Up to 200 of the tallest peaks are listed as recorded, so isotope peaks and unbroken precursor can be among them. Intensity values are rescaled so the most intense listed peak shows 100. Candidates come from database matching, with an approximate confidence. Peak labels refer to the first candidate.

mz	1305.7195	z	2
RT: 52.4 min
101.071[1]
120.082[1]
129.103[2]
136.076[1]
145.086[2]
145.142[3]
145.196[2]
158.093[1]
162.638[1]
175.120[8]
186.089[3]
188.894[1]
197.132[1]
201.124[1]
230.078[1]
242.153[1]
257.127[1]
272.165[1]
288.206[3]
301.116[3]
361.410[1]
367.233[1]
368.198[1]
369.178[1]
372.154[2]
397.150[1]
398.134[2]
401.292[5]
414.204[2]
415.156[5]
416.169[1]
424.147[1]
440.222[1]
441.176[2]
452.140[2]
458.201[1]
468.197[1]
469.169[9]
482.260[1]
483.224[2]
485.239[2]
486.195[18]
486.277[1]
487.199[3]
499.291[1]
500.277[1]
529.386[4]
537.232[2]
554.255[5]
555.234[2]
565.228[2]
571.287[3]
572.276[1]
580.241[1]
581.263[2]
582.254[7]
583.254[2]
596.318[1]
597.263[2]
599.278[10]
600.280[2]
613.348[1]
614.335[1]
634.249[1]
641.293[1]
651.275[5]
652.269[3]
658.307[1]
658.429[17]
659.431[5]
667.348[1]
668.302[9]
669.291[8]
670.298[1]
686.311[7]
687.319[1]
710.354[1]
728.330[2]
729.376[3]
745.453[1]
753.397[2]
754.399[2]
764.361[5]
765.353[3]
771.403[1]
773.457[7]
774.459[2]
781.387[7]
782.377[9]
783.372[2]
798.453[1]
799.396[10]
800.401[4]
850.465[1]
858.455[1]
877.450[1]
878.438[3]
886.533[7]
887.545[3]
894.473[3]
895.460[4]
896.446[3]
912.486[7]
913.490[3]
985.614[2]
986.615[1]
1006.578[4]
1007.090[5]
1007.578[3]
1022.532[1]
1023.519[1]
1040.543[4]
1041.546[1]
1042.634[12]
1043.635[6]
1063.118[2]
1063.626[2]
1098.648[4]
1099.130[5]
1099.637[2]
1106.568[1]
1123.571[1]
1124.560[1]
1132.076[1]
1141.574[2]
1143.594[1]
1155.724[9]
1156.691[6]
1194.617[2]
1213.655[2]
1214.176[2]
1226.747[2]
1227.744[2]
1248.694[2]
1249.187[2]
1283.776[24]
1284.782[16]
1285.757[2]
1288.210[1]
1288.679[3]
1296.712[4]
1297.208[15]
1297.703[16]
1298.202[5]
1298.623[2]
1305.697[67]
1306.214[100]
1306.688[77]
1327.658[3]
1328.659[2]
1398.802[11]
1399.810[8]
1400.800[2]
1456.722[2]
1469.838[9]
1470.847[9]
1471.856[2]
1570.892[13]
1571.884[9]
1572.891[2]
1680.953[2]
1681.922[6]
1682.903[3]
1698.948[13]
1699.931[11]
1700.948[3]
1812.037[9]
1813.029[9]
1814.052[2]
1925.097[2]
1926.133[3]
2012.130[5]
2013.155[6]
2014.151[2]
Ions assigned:
mz,ion
175.120,y1 +R
288.206,y2 +I
401.292,y3 +L
529.386,y4 +K
658.429,y5 +E
773.457,y6 +D
886.533,y7 +I
985.614,y8 +V
1042.634,y9 +G
1155.724,y10 +L
1226.747,y11 +A
1283.776,y12 +G
1398.802,y13 +D
1469.838,y14 +A
1570.892,y15 +T
1698.948,y16 +Q
1812.037,y17 +I
1925.097,y18 +L
2012.130,y19 +S
1006.578,y19(2+)
1063.118,y20(2+) +I
1098.648,y21(2+) +A
1248.694,y24(2+) +AND
186.089,b2 +NA
415.156,b4 +ND
486.195,b5 +A
599.278,b6 +I
686.311,b7 +S
799.396,b8 +L
912.486,b9 +I
1040.543,b10 +Q
1141.574,b11 +T
1327.658,b13 +AD
1680.953,y16-H2O
1681.922,y16-NH3
397.150,b4-H2O
398.134,b4-NH3
469.169,b5-NH3
581.263,b6-H2O
582.254,b6-NH3
668.302,b7-H2O
669.291,b7-NH3
781.387,b8-H2O
782.377,b8-NH3
894.473,b9-H2O
895.460,b9-NH3
1022.532,b10-H2O
1023.519,b10-NH3
1123.571,b11-H2O
1124.560,b11-NH3
1194.617,b12-H2O
158.093,a2
458.201,a5
571.287,a6
771.403,a8
1296.712,precursor-H2O(2+)
1297.208,precursor-NH3(2+)
201.124,int(IS)
230.078,int(ND)
242.153,int(IQ)
301.116,int(AND)
372.154,int(ANDA)
414.204,int(NDAI)
101.071,immonium Q
487.199,b5 13C
583.254,b6-NH3 13C
600.280,b6 13C
659.431,y5 13C
670.298,b7-NH3 13C
687.319,b7 13C
774.459,y6 13C
800.401,b8 13C
913.490,b9 13C
986.615,y8 13C
1041.546,b10 13C
1043.635,y9 13C
1063.626,y20(2+) 13C
1227.744,y11 13C
1249.187,y24(2+) 13C
1284.782,y12 13C
1297.703,precursor-NH3(2+) 13C
1298.202,precursor-NH3(2+) 13C2
1328.659,b13 13C
1399.810,y13 13C
1470.847,y14 13C
1471.856,y14 13C2
1571.884,y15 13C
1572.891,y15 13C2
1813.029,y17 13C
ID: NANDAISLIQTADGALGVIDEKLIR
Posterior probability: 99%
Modified residues: none | Molecular formula: C112H192N32O39 | Monoisotopic mass: 2609.4024 Da | Precursor mass error: +8.4 ppm | Explained intensity: 53% | Bonds covered: 23 of 24 | Species: Nitratidesulfovibrio vulgaris | Residues the ladder does not order: N3-D4

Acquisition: Species in the dataset: Nitratidesulfovibrio vulgaris str. Hildenborough and Methanococcus maripaludis S2. Sample details: material: whole cells; medium: CCMA medium, anaerobic, 37 °C; time: stationary phase. Proteins were cut into peptides with trypsin. The mass spectrometer used was Orbitrap Exploris 480, with HCD as the fragmentation method.